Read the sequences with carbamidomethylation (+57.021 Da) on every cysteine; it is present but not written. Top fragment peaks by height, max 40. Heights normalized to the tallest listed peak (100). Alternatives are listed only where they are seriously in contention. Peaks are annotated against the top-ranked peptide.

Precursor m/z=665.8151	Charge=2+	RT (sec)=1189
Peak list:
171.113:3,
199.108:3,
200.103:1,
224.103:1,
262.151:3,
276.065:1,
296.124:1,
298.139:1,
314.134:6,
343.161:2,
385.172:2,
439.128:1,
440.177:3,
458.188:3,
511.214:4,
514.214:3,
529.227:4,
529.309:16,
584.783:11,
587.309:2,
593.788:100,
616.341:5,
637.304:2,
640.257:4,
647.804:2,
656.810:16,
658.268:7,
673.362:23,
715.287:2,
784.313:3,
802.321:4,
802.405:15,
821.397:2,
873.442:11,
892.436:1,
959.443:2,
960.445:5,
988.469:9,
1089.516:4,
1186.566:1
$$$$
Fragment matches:
262.151: y2
529.309: y5
616.341: y6
673.362: y7
802.405: y8
873.442: y9
988.469: y10
1089.516: y11
1186.566: y12
593.788: y12^2
637.304: y13^2
343.161: b4
458.188: b5
529.227: b6
658.268: b7
715.287: b8
802.321: b9
584.783: y12-H2O^2
224.103: b3-H2O
440.177: b5-H2O
511.214: b6-H2O
640.257: b7-H2O
784.313: b9-H2O
656.810: precursor-H2O^2
171.113: internal-GL
199.108: internal-PT
296.124: internal-PTD-H2O
314.134: internal-PTD
385.172: internal-PTDA
514.214: internal-PTDAE
Interpretation: GSPTDAEGSPGLSR
P(correct): 0.99
Chemical formula: C53H87N17O23 | Monoisotopic mass: 1329.6161 Da | Mass error: -0.3 ppm | Share of listed intensity explained: 93% | Bond coverage: 10 of 13

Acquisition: Conditions of this sample: run type: standard. Fragment ions were generated by HCD. Sample: chemically synthesised peptides.